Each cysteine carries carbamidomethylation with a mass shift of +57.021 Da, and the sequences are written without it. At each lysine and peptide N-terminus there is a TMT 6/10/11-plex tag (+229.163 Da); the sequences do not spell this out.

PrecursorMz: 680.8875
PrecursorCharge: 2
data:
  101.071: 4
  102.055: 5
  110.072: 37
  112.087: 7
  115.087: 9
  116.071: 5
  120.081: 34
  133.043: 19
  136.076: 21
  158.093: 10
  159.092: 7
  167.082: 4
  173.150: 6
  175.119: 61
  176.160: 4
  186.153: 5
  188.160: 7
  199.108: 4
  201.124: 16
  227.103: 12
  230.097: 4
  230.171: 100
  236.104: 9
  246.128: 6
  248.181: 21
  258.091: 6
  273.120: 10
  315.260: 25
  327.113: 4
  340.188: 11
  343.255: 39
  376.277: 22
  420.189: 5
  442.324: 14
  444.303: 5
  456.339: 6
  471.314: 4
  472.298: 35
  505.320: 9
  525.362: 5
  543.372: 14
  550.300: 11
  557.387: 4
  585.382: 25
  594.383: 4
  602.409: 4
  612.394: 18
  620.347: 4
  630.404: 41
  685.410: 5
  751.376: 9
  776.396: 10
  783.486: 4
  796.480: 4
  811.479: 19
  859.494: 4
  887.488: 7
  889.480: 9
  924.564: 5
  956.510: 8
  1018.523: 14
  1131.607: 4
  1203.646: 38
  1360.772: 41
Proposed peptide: IELPELFDR
Certainty: 0.99
Other possibilities: none
PTMs: only the fixed ones
Error: +0.3 ppm
Share of listed intensity explained: 53%
Cleavages seen: 6 of 8
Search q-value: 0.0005
Protein match: Tyrosine--tRNA ligase, mitochondrial (YARS2, Q9Y2Z4)
Taxon: Homo sapiens
Assignments:
102.06,imm E
112.09,imm R-17
120.08,imm F
158.09,y1-17
175.12,y1
230.17,whole tag
273.12,y2-17
315.26,a1
340.19,int(ELP)
343.26,b1
420.19,y3-17
444.30,a2
472.30,b2
550.30,y4
557.39,a3
585.38,b3
776.40,y6
783.49,a5
811.48,b5
889.48,y7
924.56,b6
1018.52,y8
1360.77,parent

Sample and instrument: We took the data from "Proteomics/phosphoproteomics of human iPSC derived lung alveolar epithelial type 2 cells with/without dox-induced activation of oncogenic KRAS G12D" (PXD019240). Origin (species): Homo sapiens. Proteins were subjected to digestion with trypsin. Note that the instrument was Q Exactive HF-X. Processing: isotope clusters collapsed and converted to charge 1; other peaks left as measured.